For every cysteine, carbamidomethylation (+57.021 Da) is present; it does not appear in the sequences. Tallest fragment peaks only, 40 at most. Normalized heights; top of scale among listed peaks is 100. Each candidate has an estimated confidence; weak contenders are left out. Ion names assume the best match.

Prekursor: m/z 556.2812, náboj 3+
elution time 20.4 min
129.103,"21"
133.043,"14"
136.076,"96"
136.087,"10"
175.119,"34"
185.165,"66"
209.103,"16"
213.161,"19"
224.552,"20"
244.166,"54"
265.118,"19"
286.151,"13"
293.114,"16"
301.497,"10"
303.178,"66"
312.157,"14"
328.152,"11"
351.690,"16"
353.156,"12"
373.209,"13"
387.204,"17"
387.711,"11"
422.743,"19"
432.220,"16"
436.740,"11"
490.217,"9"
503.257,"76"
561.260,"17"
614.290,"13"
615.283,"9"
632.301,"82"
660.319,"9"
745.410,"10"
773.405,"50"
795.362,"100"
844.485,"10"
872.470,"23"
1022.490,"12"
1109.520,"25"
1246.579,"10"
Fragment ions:
136.076: immonium Y
175.119: y1
185.165: a2
209.103: internal AH
213.161: b2
265.118: internal YE-CO
286.151: y2-NH3
293.114: internal YE
303.178: y2
351.690: b7^2
353.156: internal HSGA
387.204: b8^2
432.220: y3
436.740: b9^2
503.257: y4
614.290: y5-H2O
632.301: y5
745.410: a8
773.405: b8
795.362: y6
872.470: b9
1022.490: y9
1109.520: y10
1246.579: y11
Matches:
* LVAHHSGAVYEAEQR [99%]
Error: -0.3 ppm
Share of listed intensity explained: 77%
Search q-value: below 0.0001
Organism: Streptomyces peucetius
Order not shown by the fragments: L1-V2, A3-H4

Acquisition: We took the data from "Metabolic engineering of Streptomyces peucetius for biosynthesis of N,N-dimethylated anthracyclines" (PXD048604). Biological source: Streptomyces peucetius subsp. caesius. Protein cleavage by trypsin. Instrument = Q Exactive HF; fragmentation = HCD.